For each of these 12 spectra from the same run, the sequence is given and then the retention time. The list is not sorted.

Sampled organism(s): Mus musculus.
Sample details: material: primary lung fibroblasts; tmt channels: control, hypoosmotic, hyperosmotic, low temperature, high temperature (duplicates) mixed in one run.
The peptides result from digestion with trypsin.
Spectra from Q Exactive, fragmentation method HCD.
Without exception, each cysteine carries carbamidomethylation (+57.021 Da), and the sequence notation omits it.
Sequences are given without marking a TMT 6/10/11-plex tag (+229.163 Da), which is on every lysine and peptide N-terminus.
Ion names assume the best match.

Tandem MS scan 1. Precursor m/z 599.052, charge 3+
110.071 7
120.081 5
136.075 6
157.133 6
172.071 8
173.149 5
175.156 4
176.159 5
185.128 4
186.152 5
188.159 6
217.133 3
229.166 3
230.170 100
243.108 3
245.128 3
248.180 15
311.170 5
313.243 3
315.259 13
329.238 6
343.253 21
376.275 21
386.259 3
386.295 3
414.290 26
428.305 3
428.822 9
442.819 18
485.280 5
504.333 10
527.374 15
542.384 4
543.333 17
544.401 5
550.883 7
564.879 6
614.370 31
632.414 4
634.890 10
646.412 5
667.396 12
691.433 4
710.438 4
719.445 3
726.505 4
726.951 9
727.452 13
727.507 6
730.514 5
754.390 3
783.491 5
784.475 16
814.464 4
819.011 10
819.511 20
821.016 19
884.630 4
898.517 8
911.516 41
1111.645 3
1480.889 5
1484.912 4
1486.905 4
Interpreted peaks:
  376.28 y1 +K
  504.33 y2 +Q
  667.40 y3 +Y
  814.46 y4 +F
  911.52 y5 +P
  634.89 y6^2 +K
  691.43 y7^2 +I
  726.95 y8^2 +A
  343.25 b1 +L
  414.29 b2 +A
  527.37 b3 +I
  884.63 b4 +K
  442.82 b4^2
  564.88 b6^2 +PF
  646.41 b7^2 +Y
  710.44 b8^2 +Q
  315.26 a1
  386.30 a2
  542.38 int(AIK)
  120.08 Imm-F
  136.08 Imm-Y
  230.17 tag ion
  727.45 y8^2+i
Likeliest peptide: LAIKPFYQK - near certain
RT (min): 119.9

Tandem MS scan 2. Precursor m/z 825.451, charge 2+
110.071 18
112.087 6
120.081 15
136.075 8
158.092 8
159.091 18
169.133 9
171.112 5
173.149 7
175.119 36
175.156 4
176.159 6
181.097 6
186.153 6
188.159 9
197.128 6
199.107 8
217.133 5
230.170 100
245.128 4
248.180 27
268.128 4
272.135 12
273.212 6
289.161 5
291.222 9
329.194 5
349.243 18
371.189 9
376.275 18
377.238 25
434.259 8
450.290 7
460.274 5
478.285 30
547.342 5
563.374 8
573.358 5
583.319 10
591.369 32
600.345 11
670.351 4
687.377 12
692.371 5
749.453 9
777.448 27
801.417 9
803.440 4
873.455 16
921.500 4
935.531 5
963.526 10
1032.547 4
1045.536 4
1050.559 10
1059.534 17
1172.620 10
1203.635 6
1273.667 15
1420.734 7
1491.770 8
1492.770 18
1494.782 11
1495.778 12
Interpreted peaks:
  175.12 y1 +R
  289.16 y2 +N
  600.35 y5 +PTI
  687.38 y6 +S
  873.46 y7 +W
  1059.53 y8 +W
  1172.62 y9 +L
  1273.67 y10 +T
  377.24 b1 +F
  478.29 b2 +T
  591.37 b3 +L
  777.45 b4 +W
  963.53 b5 +W
  1050.56 b6 +S
  158.09 y1-NH3
  272.14 y2-NH3
  583.32 y5-NH3
  670.35 y6-NH3
  460.27 b2-H2O
  573.36 b3-H2O
  1032.55 b6-H2O
  349.24 a1
  450.29 a2
  563.37 a3
  749.45 a4
  935.53 a5
  171.11 int(PT-CO)
  181.10 int(PT-H2O)
  199.11 int(PT)
  112.09 Imm-R-NH3
  120.08 Imm-F
  159.09 Imm-W
  230.17 tag ion
Likeliest peptide: FTLWWSPTINR - near certain
RT (min): 145.5

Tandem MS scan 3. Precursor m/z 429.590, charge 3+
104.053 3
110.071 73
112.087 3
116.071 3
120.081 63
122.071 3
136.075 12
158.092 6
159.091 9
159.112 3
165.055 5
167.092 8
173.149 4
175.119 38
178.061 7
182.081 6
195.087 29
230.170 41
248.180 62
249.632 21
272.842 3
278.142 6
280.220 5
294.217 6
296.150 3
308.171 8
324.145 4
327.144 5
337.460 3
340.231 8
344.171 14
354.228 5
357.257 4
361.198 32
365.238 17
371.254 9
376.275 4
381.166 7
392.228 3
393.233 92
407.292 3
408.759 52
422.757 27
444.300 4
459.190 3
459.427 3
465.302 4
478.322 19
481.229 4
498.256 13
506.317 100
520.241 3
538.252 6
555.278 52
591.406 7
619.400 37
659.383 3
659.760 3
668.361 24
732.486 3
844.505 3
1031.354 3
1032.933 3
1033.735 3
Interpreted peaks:
  175.12 y1 +R
  361.20 y2 +W
  498.26 y3 +H
  249.63 y3^2
  555.28 y4 +G
  278.14 y4^2
  668.36 y5 +L
  393.23 b1 +Y
  506.32 b2 +L
  619.40 b3 +L
  732.49 b4 +L
  158.09 y1-NH3
  344.17 y2-NH3
  481.23 y3-NH3
  538.25 y4-NH3
  365.24 a1
  478.32 a2
  591.41 a3
  167.09 int(GH-CO)
  195.09 int(GH)
  296.15 int(HW-CO)
  308.17 int(LGH)
  324.15 int(HW)
  381.17 int(GHW)
  110.07 Imm-H
  112.09 Imm-R-NH3
  136.08 Imm-Y
  159.09 Imm-W
  230.17 tag ion
Likeliest peptide: YLLLGHWR - near certain
RT (min): 124.3

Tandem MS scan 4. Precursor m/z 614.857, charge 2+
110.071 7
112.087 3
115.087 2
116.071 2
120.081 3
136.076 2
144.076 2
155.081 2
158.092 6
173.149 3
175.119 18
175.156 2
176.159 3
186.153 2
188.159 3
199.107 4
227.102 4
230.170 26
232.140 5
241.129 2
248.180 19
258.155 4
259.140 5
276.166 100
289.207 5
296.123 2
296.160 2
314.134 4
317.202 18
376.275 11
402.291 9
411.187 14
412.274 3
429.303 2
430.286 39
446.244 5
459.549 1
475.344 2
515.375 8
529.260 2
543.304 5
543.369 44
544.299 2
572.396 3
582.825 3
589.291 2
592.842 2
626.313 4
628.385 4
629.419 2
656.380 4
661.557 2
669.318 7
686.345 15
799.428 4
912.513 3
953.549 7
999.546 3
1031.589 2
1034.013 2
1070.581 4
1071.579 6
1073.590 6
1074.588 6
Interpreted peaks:
  175.12 y1 +R
  276.17 y2 +T
  589.29 y5 +PTD
  686.35 y6 +P
  799.43 y7 +L
  912.51 y8 +L
  317.20 b1 +S
  430.29 b2 +L
  543.37 b3 +L
  953.55 b7
  158.09 y1-NH3
  258.16 y2-H2O
  259.14 y2-NH3
  669.32 y6-NH3
  412.27 b2-H2O
  289.21 a1
  402.29 a2
  515.38 a3
  199.11 int(PT)
  296.12 int(PTD-H2O)
  296.16 int(PPT)
  314.13 int(PTD)
  411.19 int(PPTD)
  112.09 Imm-R-NH3
  230.17 tag ion
Likeliest peptide: SLLPPTDTR - near certain
RT (min): 76.6

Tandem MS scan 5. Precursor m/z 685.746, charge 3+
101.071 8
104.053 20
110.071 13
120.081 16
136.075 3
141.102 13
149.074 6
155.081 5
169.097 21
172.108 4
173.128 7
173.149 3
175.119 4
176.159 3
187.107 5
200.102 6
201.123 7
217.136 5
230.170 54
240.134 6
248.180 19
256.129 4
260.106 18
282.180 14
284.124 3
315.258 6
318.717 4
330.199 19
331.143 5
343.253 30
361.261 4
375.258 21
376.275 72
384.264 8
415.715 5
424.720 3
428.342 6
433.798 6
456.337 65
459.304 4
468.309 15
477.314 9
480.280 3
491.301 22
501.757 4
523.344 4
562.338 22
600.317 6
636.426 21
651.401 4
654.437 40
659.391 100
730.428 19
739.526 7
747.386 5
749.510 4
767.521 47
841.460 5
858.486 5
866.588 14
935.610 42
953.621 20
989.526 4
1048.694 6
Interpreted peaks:
  376.28 y1 +K
  491.30 y2 +D
  562.34 y3 +A
  659.39 y4 +P
  330.20 y4^2
  730.43 y5 +A
  858.49 y6 +Q
  989.53 y7 +M
  343.25 b1 +L
  456.34 b2 +I
  654.44 b4 +PT
  767.52 b5 +L
  866.59 b6 +V
  953.62 b7 +S
  841.46 y6-NH3
  636.43 b4-H2O
  749.51 b5-H2O
  935.61 b7-H2O
  1048.69 b8-H2O
  315.26 a1
  428.34 a2
  739.53 a5
  141.10 int(AP-CO)
  169.10 int(AP)
  172.11 int(QA-CO)
  173.13 int(SI-CO)
  187.11 int(VS)
  200.10 int(QA)
  201.12 int(SI)
  240.13 int(APA)
  260.11 int(MQ)
  284.12 int(PAD)
  331.14 int(MQA)
  101.07 Imm-Q
  104.05 Imm-M
  230.17 tag ion
Likeliest peptide: LIPTLVSIMQAPADK - near certain
RT (min): 149.6

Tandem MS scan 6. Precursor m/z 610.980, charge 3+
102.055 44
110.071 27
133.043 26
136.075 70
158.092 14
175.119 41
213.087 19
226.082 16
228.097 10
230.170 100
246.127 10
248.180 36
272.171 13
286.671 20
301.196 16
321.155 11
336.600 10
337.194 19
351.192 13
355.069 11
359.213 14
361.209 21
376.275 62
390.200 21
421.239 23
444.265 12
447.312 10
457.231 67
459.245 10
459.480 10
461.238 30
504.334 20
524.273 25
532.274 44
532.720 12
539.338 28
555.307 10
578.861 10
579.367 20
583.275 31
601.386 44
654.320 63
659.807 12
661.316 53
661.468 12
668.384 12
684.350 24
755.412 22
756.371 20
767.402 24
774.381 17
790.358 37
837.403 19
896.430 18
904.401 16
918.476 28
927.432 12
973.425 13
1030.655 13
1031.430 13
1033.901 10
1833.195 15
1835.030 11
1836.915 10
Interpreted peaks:
  376.28 y1 +K
  539.34 y2 +Y
  668.38 y3 +E
  755.41 y4 +S
  918.48 y5 +Y
  359.21 b1 +E
  286.67 b3^2 +GR
  351.19 b4^2 +E
  457.23 b6^2 +PD
  555.31 b3-NH3
  684.35 b4-NH3
  896.43 b6-NH3
  102.06 Imm-E
  136.08 Imm-Y
  230.17 tag ion
Likeliest peptide: EGREPDYSEYK - near certain
Further peaks fit a co-eluting peptide: CAAEENCLASSAYR, charge 3, m/z 610.95; its peaks: y1 175.12, b2 461.24, b3 532.27, y6 654.32, b4 661.32, y7 767.40, b5 790.36, b6 904.40, y8 927.43
RT (min): 60.0

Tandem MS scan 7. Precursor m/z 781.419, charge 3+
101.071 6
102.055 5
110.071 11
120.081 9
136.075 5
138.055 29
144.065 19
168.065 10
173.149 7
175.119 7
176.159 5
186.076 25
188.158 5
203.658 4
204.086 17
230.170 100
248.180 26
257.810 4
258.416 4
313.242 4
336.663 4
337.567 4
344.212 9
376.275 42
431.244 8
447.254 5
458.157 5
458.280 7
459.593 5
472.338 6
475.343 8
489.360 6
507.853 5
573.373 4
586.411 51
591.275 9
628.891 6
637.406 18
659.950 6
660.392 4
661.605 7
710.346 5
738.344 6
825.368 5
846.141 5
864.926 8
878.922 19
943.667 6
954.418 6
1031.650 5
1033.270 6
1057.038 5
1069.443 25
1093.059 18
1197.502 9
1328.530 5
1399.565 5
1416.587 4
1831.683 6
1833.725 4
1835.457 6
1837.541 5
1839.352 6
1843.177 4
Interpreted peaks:
  376.28 y1 +K
  489.36 y2 +I
  586.41 y3 +P
  943.67 y4 +K
  472.34 y4^2
  507.85 y5^2 +A
  573.37 y6^2 +M
  637.41 y7^2 +Q
  344.21 b1 +N
  431.24 b2 +S
  591.28 b3 +C
  738.34 b4 +F
  825.37 b5 +S
  954.42 b6 +E
  1069.44 b7 +D
  1197.50 b8 +Q
  878.92 b11^2 +MAK
  628.89 y7-NH3^2
  710.35 a4
  101.07 Imm-Q
  102.06 Imm-E
  120.08 Imm-F
  230.17 tag ion
Likeliest peptide: NSCFSEDQMAKPIK - near certain
RT (min): 89.4

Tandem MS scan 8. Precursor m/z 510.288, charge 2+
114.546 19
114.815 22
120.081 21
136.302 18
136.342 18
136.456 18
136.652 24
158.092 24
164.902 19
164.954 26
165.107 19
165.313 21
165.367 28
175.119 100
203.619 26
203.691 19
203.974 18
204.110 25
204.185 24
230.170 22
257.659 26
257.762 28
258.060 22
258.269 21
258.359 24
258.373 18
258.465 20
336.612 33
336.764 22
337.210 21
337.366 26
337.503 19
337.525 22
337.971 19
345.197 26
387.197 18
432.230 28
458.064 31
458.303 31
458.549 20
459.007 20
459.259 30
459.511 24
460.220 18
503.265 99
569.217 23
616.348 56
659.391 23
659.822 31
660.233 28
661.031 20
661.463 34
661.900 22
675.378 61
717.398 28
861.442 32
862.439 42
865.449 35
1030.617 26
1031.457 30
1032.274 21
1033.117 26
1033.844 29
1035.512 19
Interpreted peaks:
  175.12 y1 +R
  675.38 y6
  345.20 b1 +D
  432.23 b2 +S
  503.27 b3 +A
  616.35 b4 +I
  717.40 b5 +T
  158.09 y1-NH3
  387.20 y3-NH3
  230.17 tag ion
Likeliest peptide: DSAITQR - near certain
RT (min): 31.7

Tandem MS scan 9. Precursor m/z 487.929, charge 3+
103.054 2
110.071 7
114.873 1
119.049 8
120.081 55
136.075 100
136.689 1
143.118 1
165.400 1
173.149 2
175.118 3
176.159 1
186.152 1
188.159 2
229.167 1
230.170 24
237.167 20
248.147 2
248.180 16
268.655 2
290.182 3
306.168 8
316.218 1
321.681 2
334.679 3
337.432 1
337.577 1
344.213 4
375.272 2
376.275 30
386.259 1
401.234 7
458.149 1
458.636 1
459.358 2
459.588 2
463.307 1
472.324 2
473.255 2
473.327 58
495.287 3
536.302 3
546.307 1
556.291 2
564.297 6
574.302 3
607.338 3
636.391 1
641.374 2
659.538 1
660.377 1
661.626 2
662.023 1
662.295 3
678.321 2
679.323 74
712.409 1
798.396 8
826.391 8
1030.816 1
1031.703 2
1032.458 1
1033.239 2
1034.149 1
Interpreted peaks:
  376.28 y1 +K
  473.33 y2 +P
  237.17 y2^2
  636.39 y3 +Y
  344.21 b1 +N
  401.23 b2 +G
  564.30 b3 +Y
  679.32 b4 +D
  826.39 b5 +F
  662.30 b4-NH3
  316.22 a1
  536.30 a3
  798.40 a5
  120.08 Imm-F
  136.08 Imm-Y
  230.17 tag ion
Likeliest peptide: NGYDFYPK - near certain
RT (min): 92.5

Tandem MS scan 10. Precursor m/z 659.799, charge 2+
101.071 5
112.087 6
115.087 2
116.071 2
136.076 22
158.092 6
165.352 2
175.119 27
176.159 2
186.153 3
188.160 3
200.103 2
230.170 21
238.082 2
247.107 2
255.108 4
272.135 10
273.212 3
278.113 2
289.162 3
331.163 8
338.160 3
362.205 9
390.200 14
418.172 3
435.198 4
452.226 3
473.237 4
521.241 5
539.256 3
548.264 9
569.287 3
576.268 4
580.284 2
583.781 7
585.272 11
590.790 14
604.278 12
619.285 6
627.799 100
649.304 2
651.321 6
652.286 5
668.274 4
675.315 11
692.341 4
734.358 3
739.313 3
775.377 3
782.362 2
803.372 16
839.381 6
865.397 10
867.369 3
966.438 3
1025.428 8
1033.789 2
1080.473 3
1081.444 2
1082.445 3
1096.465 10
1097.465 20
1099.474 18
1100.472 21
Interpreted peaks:
  175.12 y1 +R
  289.16 y2 +N
  452.23 y3 +Y
  580.28 y4 +Q
  651.32 y5 +A
  390.20 b1 +C
  521.24 b2 +M
  668.27 b3 +M[+15.9949]
  739.31 b4 +A
  867.37 b5 +Q
  158.09 y1-NH3
  272.14 y2-NH3
  435.20 y3-NH3
  734.36 y6-CH4SO
  865.40 y7-CH4SO
  604.28 b3-CH4SO
  675.32 b4-CH4SO
  803.37 b5-CH4SO
  966.44 b6-CH4SO
  1080.47 b7-CH4SO
  362.21 a1
  839.38 a5
  627.80 precursor-CH4SO^2
  101.07 Imm-Q
  112.09 Imm-R-NH3
  136.08 Imm-Y
  230.17 tag ion
Likeliest peptide: CMM[+15.9949]AQYNR - very likely; CM[+15.9949]MAQYNR - long shot
RT (min): 39.6

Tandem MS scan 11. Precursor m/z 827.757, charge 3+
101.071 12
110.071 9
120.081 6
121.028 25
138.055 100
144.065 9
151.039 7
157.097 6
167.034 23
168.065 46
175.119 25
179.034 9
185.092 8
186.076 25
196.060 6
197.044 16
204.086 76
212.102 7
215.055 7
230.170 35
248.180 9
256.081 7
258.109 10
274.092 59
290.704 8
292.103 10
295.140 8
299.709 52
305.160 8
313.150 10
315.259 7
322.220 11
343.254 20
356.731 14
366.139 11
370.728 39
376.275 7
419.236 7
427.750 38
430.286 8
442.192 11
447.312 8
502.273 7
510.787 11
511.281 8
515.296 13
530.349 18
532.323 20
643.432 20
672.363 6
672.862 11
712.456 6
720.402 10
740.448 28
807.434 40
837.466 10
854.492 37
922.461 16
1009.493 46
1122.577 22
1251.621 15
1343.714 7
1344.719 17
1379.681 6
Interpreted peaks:
  175.12 y1 +R
  532.32 y4 +PIF
  720.40 y6 +ST
  807.43 y7 +S
  922.46 y8 +D
  1009.49 y9 +S
  1122.58 y10 +I
  1251.62 y11 +E
  1379.68 y12 +Q
  343.25 b1 +I
  430.29 b2 +S
  305.16 y2-NH3
  515.30 y4-NH3
  740.45 b5-CH4SO
  854.49 b6-CH4SO
  315.26 a1
  295.14 int(PSQ-H2O)
  313.15 int(PSQ)
  442.19 int(PSQE)
  101.07 Imm-Q
  120.08 Imm-F
  230.17 tag ion
Likeliest peptide: ISM[+15.9949]INNPSQEISDSSTPIFR - near certain
RT (min): 104.2

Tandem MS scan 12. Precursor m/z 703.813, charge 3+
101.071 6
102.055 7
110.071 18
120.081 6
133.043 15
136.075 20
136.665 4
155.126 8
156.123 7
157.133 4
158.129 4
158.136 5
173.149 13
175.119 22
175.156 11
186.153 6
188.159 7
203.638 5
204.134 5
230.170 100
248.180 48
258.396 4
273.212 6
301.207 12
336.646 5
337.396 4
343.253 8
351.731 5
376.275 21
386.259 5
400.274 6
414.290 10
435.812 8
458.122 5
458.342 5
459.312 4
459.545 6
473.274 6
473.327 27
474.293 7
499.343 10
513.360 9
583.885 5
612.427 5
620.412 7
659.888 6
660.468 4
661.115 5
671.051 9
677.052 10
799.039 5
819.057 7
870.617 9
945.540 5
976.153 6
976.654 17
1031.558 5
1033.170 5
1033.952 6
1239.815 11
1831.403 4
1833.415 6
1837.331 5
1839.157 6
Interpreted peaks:
  376.28 y1 +K
  473.33 y2 +P
  1239.82 y7
  620.41 y7^2
  799.04 y8^2 +K
  301.21 b1 +A
  414.29 b2 +L
  513.36 b3 +V
  870.62 b4 +K
  435.81 b4^2
  583.89 b7^2 +PQA
  819.06 b9^2 +IK
  499.34 y5-NH3^2
  273.21 a1
  101.07 Imm-Q
  230.17 tag ion
Likeliest peptide: ALVKPQAIKPK - near certain
RT (min): 89.0